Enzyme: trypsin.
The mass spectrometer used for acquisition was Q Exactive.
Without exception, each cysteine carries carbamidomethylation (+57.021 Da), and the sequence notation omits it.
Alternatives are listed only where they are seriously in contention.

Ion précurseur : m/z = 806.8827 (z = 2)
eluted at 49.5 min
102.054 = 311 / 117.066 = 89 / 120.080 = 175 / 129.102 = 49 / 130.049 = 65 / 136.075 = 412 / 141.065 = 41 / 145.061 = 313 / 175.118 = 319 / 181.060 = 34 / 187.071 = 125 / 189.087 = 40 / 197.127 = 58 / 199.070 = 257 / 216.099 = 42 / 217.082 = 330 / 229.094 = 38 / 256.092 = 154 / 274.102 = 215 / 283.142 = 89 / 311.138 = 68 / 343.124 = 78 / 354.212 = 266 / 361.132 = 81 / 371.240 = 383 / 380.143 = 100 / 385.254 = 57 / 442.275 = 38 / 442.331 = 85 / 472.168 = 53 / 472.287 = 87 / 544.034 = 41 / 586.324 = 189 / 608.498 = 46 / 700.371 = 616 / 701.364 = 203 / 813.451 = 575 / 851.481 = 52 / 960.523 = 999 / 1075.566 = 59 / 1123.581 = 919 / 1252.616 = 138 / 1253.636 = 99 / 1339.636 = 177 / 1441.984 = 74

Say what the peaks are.
E immonium 102.05
a2 117.07
F immonium 120.08
Y immonium 136.08
b2 145.06
y1 175.12
internal GE 187.07
internal ES-CO 189.09
internal PV 197.13
internal ES-H2O 199.07
internal NT 216.10
internal ES 217.08
internal NN 229.09
b3-H2O 256.09
b3 274.10
internal YF-CO 283.14
internal YF 311.14
b4-H2O 343.12
y3-NH3 354.21
b4 361.13
y3 371.24
internal SEY 380.14
b5-H2O 472.17
y4 472.29
y5 586.32
y6 700.37
y7 813.45
y8 960.52
y9 1123.58
y10 1252.62

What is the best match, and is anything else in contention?
SGESEYFINNTPVR (0.99)

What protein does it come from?
Chromosome partition protein Smc (smc, A0AA87NPP6, Treponema medium), residues 121 to 134.